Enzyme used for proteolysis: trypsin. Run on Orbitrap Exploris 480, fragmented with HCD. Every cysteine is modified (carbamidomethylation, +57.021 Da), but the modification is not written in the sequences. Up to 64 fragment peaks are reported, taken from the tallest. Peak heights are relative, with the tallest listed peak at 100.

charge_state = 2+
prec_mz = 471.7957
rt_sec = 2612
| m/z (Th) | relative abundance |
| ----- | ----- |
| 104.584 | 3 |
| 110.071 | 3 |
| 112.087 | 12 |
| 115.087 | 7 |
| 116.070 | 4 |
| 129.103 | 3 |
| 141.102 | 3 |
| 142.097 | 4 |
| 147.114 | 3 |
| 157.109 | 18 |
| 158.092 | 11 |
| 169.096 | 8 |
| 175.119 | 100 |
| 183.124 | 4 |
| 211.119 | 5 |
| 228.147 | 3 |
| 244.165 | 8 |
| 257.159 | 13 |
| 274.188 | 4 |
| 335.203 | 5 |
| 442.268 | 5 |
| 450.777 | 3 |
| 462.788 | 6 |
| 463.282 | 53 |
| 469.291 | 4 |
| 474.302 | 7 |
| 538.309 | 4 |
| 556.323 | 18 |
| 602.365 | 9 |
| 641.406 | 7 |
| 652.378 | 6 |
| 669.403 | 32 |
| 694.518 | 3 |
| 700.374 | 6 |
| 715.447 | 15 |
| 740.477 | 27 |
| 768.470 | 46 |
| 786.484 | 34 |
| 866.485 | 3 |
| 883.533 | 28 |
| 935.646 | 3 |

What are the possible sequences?
RALQSLVR, very high, 99%

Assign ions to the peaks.
mz,ion
175.119,y1
463.282,precursor-17^2
768.470,b7
786.484,y7
669.403,b6
740.477,a7
157.109,y1-18
556.323,b5
715.447,y6
257.159,y2-17
112.087,imm. R-17
158.092,y1-17
602.365,y5
641.406,a6
474.302,y4
462.788,precursor-18^2
652.378,b6-17
442.268,internal LQSL
211.119,b2-17
335.203,b6^2
469.291,b4
538.309,b5-18
274.188,y2
228.147,b2

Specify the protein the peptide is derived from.
Chaperonin GroEL 1 (groEL1, Q1MKX4, Rhizobium johnstonii), residues 444 to 451 (shared; other genes: 1).

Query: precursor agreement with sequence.
The deviation from the calculated m/z of 471.7958 is -0.2 ppm.